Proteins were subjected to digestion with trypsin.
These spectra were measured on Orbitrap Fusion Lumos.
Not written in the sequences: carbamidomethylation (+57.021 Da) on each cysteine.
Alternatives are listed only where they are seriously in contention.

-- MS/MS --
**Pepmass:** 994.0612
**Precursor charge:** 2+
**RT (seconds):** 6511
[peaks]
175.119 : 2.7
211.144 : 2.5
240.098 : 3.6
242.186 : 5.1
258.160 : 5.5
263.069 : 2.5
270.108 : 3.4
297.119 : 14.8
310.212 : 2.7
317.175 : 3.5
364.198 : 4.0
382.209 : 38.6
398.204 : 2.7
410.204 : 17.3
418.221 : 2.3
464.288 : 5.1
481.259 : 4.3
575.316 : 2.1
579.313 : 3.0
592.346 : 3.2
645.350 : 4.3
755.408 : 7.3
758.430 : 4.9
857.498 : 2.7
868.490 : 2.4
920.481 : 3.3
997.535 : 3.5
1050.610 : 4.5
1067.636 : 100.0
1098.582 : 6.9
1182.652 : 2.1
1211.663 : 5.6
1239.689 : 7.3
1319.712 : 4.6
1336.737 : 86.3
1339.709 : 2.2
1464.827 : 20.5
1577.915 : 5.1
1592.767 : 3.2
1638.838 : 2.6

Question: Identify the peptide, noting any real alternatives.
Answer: (pyro)-QQGIIKPGDPIVLLNGWR
Confidence: confident

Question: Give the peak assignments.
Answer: 175.12 is y1, 211.14 is int PI, 240.10 is b2, 242.19 is int IK, 270.11 is int PGD, 297.12 is b3, 310.21 is int PIV, 382.21 is a4, 398.20 is int KPGD, 410.20 is b4, 418.22 is y3, 579.31 is int PGDPIV, 645.35 is y5, 758.43 is y6, 857.50 is y7, 920.48 is b9, 1050.61 is y9-NH3, 1067.64 is y9, 1182.65 is y10, 1239.69 is y11, 1319.71 is y12-NH3, 1336.74 is y12, 1464.83 is y13, 1577.92 is y14
Another precursor seems to contribute: WVDM(ox)TQLTEIYQGFIK, charge 2, m/z 994.49; its peaks: 464.29 is y4, 592.35 is y5, 755.41 is y6, 868.49 is y7, 997.54 is y8, 1098.58 is y9, 1211.66 is y10